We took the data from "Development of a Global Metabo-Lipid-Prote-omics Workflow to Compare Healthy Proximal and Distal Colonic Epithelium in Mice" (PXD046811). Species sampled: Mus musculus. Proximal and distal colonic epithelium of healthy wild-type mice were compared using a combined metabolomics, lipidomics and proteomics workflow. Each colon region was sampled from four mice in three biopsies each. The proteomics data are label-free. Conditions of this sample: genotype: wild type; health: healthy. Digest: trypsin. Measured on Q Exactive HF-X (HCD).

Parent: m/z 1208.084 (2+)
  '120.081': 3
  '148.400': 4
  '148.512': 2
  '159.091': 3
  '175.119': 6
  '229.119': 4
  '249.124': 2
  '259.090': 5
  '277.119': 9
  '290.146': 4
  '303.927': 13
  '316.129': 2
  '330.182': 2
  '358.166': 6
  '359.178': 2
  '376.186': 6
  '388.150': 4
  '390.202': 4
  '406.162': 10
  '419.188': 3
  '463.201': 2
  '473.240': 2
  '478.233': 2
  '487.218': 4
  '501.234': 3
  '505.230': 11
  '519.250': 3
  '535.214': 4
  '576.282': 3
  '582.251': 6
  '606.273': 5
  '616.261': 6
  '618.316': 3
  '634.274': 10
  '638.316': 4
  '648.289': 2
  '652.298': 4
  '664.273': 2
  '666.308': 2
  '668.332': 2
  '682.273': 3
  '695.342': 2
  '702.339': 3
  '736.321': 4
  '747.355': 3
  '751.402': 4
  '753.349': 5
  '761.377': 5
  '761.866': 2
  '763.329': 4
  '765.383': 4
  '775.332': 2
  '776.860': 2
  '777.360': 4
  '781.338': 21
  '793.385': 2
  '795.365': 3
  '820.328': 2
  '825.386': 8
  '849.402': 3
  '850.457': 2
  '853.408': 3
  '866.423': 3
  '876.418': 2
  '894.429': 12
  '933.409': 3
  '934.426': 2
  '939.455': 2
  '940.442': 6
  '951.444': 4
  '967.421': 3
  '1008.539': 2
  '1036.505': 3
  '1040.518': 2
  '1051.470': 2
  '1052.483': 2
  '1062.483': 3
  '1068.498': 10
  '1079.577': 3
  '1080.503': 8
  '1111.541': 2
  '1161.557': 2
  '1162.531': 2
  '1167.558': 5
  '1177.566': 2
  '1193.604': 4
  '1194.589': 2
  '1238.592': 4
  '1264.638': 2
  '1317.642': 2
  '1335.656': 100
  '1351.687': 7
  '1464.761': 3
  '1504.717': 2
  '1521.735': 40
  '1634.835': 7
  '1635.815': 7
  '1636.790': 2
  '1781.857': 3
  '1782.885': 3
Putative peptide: EFVEEFIWPAVQSSALYEDR
Chance of being right: 0.99
Lower-ranked matches: none in contention
Mods: none
Molecular formula: C112H159N25O35
Protein: Argininosuccinate synthase (Ass1, P16460)
Organism: Mus musculus
Stretches of unproven order: E1-F2, S14-A15
Peak identities:
y12 1335.656
y13 1521.735
b6 781.338
b7 894.429
b4 505.230
y9 1068.498
internal EEF 406.162
b5 634.274
b2 277.119
b8 1080.503
y14 1634.835
y1 175.119
y4 582.251
b3 376.186
y8 940.442
b5-H2O 616.261
y13++ 761.377
a5 606.273
a6 753.349
y10 1167.558
y11 1238.592
b4-H2O 487.218
b6-H2O 763.329
internal VE 229.119
internal EFI 390.202
internal EEF-H2O 388.150
y2 290.146
y7 853.408
y3 419.188
internal EFIW 576.282
immonium F 120.081
b8-H2O 1062.483
immonium W 159.091
b7-H2O 876.418
y12++ 668.332
y5 695.342
y13-NH3 1504.717
y9-NH3 isotope 1052.483
y9-NH3 1051.470
b9 1177.566
a2 249.124
y12-H2O 1317.642
Likely also present: LTEDDETFLSANASAVLSQFEK (2+, m/z 1208.08): y5 638.316, y6 751.402, y9 1008.539, y10 1079.577, y13 1351.687, y14 1464.761